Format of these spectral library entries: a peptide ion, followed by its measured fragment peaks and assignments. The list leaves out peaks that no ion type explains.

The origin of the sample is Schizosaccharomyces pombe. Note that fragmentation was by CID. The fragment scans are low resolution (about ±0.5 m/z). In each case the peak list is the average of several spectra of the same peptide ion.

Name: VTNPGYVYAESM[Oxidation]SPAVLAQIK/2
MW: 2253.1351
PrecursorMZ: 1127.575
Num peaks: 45
388.40 12 y(3)
459.40 34 y(4)
572.40 50 y(5)
671.40 21 y(6)
714.30 24 b(7)-NH3
731.50 14 b(7)
839.50 70 y(8)
840.60 15 y(8) M+1
877.50 23 b(8)-NH3
894.30 15 b(8)
926.60 64 y(9)
927.40 16 y(9) M+1
948.50 15 b(9)-NH3
965.40 14 b(9)
970.60 100 y(18)²⁺
1027.60 21 y(19)²⁺
1073.70 26 y(10)
1074.70 16 y(10) M+1
1094.70 22 b(10)
1095.60 19 b(10) M+1
1160.70 44 y(11)
1161.60 27 y(11) M+1
1181.60 13 b(11)
1289.60 40 y(12)
1290.70 16 y(12) M+1
1310.60 12 b(12)-H2O
1328.70 25 b(12)
1329.60 13 b(12) M+1
1360.70 47 y(13)
1361.70 28 y(13) M+1
1397.60 16 b(13)-H2O
1415.60 27 b(13)
1416.60 16 b(13) M+1
1523.70 76 y(14)
1524.70 36 y(14) M+1
1583.60 14 b(15)
1622.70 31 y(15)
1623.80 19 y(15) M+1
1664.80 21 b(16)-H2O
1682.70 47 b(16)
1683.80 35 b(16) M+1
1777.80 16 b(17)-H2O
1778.80 21 b(17)-NH3
1795.80 47 b(17)
1796.70 33 b(17) M+1
Confidence: 99%

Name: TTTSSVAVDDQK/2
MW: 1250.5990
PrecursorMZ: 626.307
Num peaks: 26
275.20 17 y(2)
286.20 6 b(3)-H2O
390.30 13 y(3)
460.30 5 b(5)-H2O
478.30 7 b(5)
505.20 75 y(4)
506.30 14 y(4) M+1
516.40 51 y(10)-H2O²⁺
559.30 14 b(6)-H2O
560.30 7 b(6)-H2O M+1
577.20 26 b(6)
604.30 54 y(5)
605.20 8 y(5) M+1
617.30 90 p-H2O²⁺
675.30 100 y(6)
676.40 18 y(6) M+1
729.40 18 b(8)-H2O
747.30 17 b(8)
774.40 33 y(7)
775.40 8 y(7) M+1
948.50 19 y(9)
977.40 15 b(10)
978.40 6 b(10) M+1
1049.50 40 y(10)
1050.50 14 y(10) M+1
1105.40 6 b(11)
Confidence: 99%

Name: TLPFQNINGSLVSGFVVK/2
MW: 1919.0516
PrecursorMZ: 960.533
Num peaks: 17
636.40 8 y(6)
637.40 2 y(6) M+1
735.50 3 y(7)
797.50 2 b(7)-NH3
844.80 11 y(16)-H2O²⁺
848.70 3 y(8)
849.60 1 y(8) M+1
853.70 100 y(16)²⁺
992.60 6 y(10)
993.70 2 y(10) M+1
1106.60 16 y(11)
1107.60 7 y(11) M+1
1219.60 3 y(12)
1220.70 2 y(12) M+1
1333.70 6 y(13)
1334.70 3 y(13) M+1
1461.70 3 y(14)
Confidence: 99%

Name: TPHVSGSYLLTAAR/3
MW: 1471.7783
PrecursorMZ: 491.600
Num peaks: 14
175.10 20 y(1)
317.10 42 y(3)
418.30 100 y(4)
462.90 71 b(9)-H2O²⁺
471.70 99 b(9)²⁺
476.30 44 y(9)²⁺
513.30 42 y(5)-H2O
528.30 83 b(10)²⁺
531.30 62 y(5)
579.00 54 b(11)²⁺
614.60 40 b(12)²⁺
650.30 18 b(13)²⁺
829.40 25 b(8)
942.50 22 b(9)
Confidence: 99%

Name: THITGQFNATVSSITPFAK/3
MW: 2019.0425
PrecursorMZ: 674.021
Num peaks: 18
462.30 53 y(4)
463.40 10 y(4) M+1
486.00 15 b(9)²⁺
536.40 10 b(10)²⁺
563.20 72 y(5)
577.00 53 b(11)-H2O²⁺
585.90 34 b(11)²⁺
629.50 23 b(12)²⁺
638.40 12 b(6)
729.50 51 b(14)²⁺
763.40 29 y(7)
764.60 10 y(7) M+1
780.00 100 b(15)²⁺
850.50 97 y(8)
851.50 35 y(8) M+1
891.60 18 y(17)²⁺
949.50 15 y(9)
970.50 9 b(9)
Confidence: 99%